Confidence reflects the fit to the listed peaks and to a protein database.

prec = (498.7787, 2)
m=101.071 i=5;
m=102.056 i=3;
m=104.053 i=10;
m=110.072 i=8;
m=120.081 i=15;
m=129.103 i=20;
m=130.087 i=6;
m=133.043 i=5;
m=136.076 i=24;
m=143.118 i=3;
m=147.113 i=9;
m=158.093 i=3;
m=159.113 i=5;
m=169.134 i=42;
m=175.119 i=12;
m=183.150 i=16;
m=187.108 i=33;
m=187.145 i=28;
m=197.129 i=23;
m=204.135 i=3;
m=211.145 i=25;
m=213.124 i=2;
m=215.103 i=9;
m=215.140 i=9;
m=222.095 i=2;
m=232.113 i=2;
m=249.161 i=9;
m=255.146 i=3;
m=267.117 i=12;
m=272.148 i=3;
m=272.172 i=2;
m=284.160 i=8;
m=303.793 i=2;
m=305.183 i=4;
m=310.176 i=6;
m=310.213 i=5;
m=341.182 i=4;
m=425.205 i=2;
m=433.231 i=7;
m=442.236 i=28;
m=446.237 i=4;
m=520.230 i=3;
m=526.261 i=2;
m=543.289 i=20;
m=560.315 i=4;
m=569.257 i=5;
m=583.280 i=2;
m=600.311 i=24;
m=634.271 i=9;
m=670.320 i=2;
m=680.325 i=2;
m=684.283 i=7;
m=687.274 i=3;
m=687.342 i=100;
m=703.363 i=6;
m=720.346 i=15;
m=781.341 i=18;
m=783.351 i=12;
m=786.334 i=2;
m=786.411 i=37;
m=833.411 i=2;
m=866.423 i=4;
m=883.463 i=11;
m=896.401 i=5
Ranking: {"LPVSGPPSSR": 0.99}
Modifications: none | Error: +2.9 ppm | Matched intensity: 58% | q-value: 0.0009 | Neutral mass: 995.543 Da
Assigned peaks: {"687.342": "y7", "169.134": "int(PV-28)", "786.411": "y8", "187.108": "int(VS)", "442.236": "y9^2", "211.145": "b2", "600.311": "y6", "197.129": "int(PV)", "543.289": "y5", "183.150": "a2", "175.119": "y1", "883.463": "y9", "284.160": "int(PVS)", "433.231": "y9-18^2", "159.113": "int(VS-28)", "310.213": "b3", "341.182": "int(PVSG)", "446.237": "y4", "158.093": "y1-17", "272.148": "y5^2", "526.261": "y5-17", "670.320": "y7-17", "583.280": "y6-17"}
Probably co-isolated: DVVDSGDYK, charge 2, m/z 499.23; its peaks: y1 147.113, b2 215.103, y2 310.176, y3 425.205, y5 569.257, y6 684.283, y7 783.351

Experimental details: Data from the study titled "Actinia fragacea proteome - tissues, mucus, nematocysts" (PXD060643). Organism of origin: Actinia fragacea. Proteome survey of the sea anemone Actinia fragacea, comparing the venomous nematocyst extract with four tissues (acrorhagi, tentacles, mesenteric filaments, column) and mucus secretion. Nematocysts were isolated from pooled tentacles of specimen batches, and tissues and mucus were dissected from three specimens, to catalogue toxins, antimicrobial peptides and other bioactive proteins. Experimental condition: extract: SDT buffer protein extract, trypsin digest. The digestion used trypsin. Precursors were fragmented using HCD; instrument: Q Exactive HF.